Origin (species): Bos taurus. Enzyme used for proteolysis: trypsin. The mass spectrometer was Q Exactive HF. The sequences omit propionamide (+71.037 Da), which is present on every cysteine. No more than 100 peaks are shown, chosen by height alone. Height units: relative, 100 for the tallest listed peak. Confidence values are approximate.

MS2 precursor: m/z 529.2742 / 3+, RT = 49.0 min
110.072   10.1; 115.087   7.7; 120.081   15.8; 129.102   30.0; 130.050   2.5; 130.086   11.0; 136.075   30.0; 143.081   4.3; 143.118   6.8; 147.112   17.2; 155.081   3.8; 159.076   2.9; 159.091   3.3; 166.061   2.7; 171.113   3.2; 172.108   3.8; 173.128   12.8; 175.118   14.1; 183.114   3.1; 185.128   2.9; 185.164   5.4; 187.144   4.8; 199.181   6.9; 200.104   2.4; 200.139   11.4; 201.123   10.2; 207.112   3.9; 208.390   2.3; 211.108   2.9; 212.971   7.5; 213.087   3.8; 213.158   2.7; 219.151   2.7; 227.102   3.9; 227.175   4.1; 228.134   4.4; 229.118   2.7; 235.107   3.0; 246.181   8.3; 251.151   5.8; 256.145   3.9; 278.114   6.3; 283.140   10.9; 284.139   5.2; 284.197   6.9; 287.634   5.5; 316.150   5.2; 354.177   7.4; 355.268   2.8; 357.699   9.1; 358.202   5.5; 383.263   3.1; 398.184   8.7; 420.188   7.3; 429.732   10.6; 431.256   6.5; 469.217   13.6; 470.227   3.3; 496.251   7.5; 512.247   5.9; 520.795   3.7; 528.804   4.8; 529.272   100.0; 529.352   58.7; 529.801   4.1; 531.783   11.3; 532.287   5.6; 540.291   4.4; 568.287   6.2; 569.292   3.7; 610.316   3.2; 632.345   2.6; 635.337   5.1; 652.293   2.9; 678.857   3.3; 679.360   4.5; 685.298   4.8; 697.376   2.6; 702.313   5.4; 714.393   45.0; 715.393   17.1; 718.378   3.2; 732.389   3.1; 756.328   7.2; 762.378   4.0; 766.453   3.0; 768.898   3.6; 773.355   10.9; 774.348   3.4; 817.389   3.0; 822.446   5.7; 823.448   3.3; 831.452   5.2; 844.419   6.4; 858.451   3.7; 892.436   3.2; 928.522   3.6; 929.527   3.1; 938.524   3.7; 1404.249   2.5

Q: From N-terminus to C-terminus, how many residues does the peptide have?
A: Number of residues: 15.

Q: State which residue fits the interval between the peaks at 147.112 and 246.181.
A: A residue mass of 99.068, that of valine (V), matches the observed gap of 99.069.

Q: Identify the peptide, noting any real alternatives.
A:
1. AAYNPGQAVPWNAVK, secure

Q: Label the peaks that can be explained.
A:
ion	m/z
a2	115.087
y1-H2O	129.102
y1-NH3	130.086
Y immonium	136.075
b2	143.081
y1	147.112
W immonium	159.091
y2	246.181
internal PGQ	283.140
internal PGQA	354.177
y6++	357.699
y6++ isotope	358.202
internal PWN	398.184
b4	420.188
y4	431.256
internal PWNA	469.217
p+++	529.272
internal PWNAV	568.287
internal PWNAV isotope	569.292
b7-NH3	685.298
b7	702.313
y6	714.393
y6 isotope	715.393
b8-NH3	756.328
b8	773.355

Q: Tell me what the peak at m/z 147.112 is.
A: That's y1 at m/z 147.112, in other words the last residue (K), charge 1+.

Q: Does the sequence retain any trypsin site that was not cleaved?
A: None were missed.

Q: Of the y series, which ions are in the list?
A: y1, y2, y4 and y6.

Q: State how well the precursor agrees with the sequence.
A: That is an error of -2.6 ppm, since the calculated m/z is 529.2756.